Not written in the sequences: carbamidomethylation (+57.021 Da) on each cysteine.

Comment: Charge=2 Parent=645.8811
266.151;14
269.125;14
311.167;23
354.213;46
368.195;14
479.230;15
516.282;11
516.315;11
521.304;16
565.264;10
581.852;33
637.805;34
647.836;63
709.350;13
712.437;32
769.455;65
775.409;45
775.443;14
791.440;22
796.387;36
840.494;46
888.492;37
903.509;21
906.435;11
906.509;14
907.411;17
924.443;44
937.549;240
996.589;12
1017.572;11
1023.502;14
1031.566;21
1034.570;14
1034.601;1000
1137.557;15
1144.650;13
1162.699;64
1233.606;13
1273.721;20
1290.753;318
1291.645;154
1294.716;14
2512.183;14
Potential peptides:
1) AGKPPAGPVQQIK, 99%
Elemental formula: C58H99N17O16; Monoisotopic mass: 1289.7456 Da; Precursor neutral mass: 1289.748 Da; Order not shown by the fragments: A1-G2, P8-V9
Ion assignments: 516.315: y4 | 712.437: y6 | 769.455: y7 | 840.494: y8 | 937.549: y9 | 1034.601: y10 | 1162.699: y11 | 581.852: y11++ | 354.213: b4 | 775.443: b9 | 903.509: b10 | 1031.566: b11 | 516.282: b11++ | 1144.650: b12 | 1017.572: y10-NH3 | 1290.753: prec | 266.151: PPA internal
Likely co-fragmented peptide: GPNVQSFDGDKK (2+, m/z 646.32): 269.125: b3 | 368.195: b4 | 709.350: y6 | 796.387: y7 | 924.443: y8 | 1137.557: y10

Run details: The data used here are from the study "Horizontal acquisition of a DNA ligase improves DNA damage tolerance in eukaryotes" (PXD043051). Sample origin: Adineta vaga. Digest: trypsin. The data come from timsTOF Pro.